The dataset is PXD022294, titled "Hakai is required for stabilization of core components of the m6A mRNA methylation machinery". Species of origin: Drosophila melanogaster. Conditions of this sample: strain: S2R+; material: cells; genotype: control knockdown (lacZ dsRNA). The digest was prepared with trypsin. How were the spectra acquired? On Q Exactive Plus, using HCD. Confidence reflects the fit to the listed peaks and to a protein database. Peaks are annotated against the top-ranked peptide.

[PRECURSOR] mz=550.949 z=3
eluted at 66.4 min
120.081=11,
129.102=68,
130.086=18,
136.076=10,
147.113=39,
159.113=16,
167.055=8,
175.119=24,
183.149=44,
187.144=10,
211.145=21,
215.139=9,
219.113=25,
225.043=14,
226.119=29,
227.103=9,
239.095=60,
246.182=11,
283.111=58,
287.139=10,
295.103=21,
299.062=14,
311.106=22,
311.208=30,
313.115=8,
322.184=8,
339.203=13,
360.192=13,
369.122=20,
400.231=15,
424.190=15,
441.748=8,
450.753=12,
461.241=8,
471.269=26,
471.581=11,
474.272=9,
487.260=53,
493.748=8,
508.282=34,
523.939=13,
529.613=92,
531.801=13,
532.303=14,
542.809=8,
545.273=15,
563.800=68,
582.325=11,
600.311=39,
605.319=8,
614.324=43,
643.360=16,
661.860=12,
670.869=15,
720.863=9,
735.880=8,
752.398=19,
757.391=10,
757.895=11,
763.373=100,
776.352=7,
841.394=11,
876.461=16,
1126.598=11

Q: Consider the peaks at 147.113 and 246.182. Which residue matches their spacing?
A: gap=99.069; residue=valine (V); residue mass=99.068

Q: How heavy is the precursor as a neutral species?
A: The neutral mass is 1649.825 Da, from (m/z − 1.00728) × 3.

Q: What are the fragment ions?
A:
| m/z | ion |
|---|---|
| 147.11 | y1 |
| 246.18 | y2 |
| 643.36 | y5 |
| 322.18 | y5++ |
| 450.75 | y7++ |
| 1126.60 | y9 |
| 563.80 | y9++ |
| 614.32 | y10++ |
| 670.87 | y11++ |
| 752.40 | y12++ |
| 311.11 | b2 |
| 424.19 | b3 |
| 129.10 | y1-H2O |
| 130.09 | y1-NH3 |
| 441.75 | y7-H2O++ |
| 531.80 | y9-CH4SO++ |
| 582.33 | y10-CH4SO++ |
| 605.32 | y10-H2O++ |
| 661.86 | y11-H2O++ |
| 360.19 | b3-CH4SO |
| 461.24 | b4-CH4SO |
| 283.11 | a2 |
| 529.61 | parent-CH4SO+++ |
| 545.27 | parent-NH3+++ |
| 136.08 | imm. Y |
| 532.30 | y9-CH4SO++ isotope |

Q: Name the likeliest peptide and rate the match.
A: M[Oxidation]YLTPEEKHM[Oxidation]LVK (90%)